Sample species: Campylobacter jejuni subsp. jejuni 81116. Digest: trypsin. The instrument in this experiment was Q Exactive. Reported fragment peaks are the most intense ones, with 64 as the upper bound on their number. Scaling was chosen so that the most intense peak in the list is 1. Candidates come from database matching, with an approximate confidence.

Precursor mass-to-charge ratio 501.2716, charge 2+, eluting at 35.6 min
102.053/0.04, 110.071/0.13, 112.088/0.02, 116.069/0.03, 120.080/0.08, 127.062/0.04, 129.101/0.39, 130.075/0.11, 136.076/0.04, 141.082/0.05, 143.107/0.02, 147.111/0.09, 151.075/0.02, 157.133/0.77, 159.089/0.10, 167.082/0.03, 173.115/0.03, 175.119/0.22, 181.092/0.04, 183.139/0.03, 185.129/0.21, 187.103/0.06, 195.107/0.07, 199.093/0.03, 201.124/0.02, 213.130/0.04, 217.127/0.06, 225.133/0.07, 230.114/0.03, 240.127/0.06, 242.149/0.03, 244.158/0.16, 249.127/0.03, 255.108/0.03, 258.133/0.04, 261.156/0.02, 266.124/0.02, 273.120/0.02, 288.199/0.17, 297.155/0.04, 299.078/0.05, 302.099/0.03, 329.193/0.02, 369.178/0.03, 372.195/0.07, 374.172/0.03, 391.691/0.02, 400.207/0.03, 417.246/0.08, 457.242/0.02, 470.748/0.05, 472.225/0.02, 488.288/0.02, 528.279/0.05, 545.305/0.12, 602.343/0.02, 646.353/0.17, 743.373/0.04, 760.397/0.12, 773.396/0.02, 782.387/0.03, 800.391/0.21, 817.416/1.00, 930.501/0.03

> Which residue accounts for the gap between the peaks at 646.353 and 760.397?
A gap of 114.044 fits asparagine (N), residue mass 114.043.

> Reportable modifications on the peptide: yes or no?
No, none to report.

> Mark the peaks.
| m/z | ion |
|---|---|
| 175.119 | y1 |
| 417.246 | y3 |
| 545.305 | y4 |
| 646.353 | y5 |
| 760.397 | y6 |
| 817.416 | y7 |
| 930.501 | y8 |
| 185.129 | b2 |
| 242.149 | b3 |
| 457.242 | b5 |
| 528.279 | y4-17 |
| 743.373 | y6-17 |
| 800.391 | y7-17 |
| 400.207 | y7-18(2+) |
| 157.133 | a2 |
| 230.114 | int. TQ |
| 255.108 | int. GNT-18 |
| 273.120 | int. GNT |
| 102.053 | imm E |
| 112.088 | imm R-17 |

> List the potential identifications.
ALGNTQELR
Confidence in the match: 99%

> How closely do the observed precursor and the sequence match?
Since the calculated m/z is 501.2724, the error works out to -1.5 ppm.

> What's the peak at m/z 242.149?
For m/z 242.149, the assignment is b3: the first 3 residues (ALG), charge 1+.

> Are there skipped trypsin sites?
Zero missed sites.